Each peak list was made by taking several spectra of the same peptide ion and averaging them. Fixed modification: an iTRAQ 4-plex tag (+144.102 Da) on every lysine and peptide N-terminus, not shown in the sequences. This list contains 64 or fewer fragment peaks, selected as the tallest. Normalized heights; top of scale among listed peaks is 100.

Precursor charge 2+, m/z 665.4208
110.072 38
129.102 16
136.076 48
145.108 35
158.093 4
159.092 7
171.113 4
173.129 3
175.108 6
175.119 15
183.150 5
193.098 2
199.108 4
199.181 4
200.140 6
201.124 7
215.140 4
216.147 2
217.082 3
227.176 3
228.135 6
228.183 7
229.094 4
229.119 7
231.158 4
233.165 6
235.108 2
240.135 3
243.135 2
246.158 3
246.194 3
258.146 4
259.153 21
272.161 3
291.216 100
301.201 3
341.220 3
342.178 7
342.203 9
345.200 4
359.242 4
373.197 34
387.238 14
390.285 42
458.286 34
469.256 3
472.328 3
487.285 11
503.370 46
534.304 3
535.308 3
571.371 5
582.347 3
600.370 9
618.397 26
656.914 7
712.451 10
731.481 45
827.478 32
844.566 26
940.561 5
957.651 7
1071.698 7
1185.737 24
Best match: NNLILDIVK
How sure: secure, 99%
Formula: C55[13C]6H108N14[15N]2O16 | Monoisotopic mass: 1328.8271 Da | Bond coverage: 8 of 8
Fragment assignments:
110.072 38 ?
129.102 16 ?
136.076 48 ?
145.108 35 intact tag
158.093 4 ?
159.092 7 ?
171.113 4 ?
173.129 3 ?
175.108 6 ?
175.119 15 ?
183.150 5 ?
193.098 2 ?
199.108 4 ?
199.181 4 LI-CO internal
200.140 6 NL-CO internal
201.124 7 LD-CO internal
215.140 4 ?
216.147 2 ?
217.082 3 ?
227.176 3 LI internal
228.135 6 NL internal
228.183 7 ?
229.094 4 ?
229.119 7 LD internal
231.158 4 a1
233.165 6 ?
235.108 2 ?
240.135 3 ?
243.135 2 ?
246.158 3 ?
246.194 3 ?
258.146 4 ?
259.153 21 b1
272.161 3 ?
291.216 100 y1
301.201 3 ?
341.220 3 NLI internal
342.178 7 ?
342.203 9 ILD internal
345.200 4 a2
359.242 4 ?
373.197 34 b2
387.238 14 ?
390.285 42 y2
458.286 34 a3
469.256 3 b3-NH3
472.328 3 ?
487.285 11 ?
503.370 46 y3
534.304 3 ?
535.308 3 ?
571.371 5 ?
582.347 3 ?
600.370 9 ?
618.397 26 y4
656.914 7 precursor-NH3²⁺
712.451 10 b5
731.481 45 y5
827.478 32 b6
844.566 26 y6
940.561 5 b7
957.651 7 y7
1071.698 7 y8
1185.737 24 ?

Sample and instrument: The sample analysed here came from Plasmodium falciparum. Precursor fragmentation: HCD.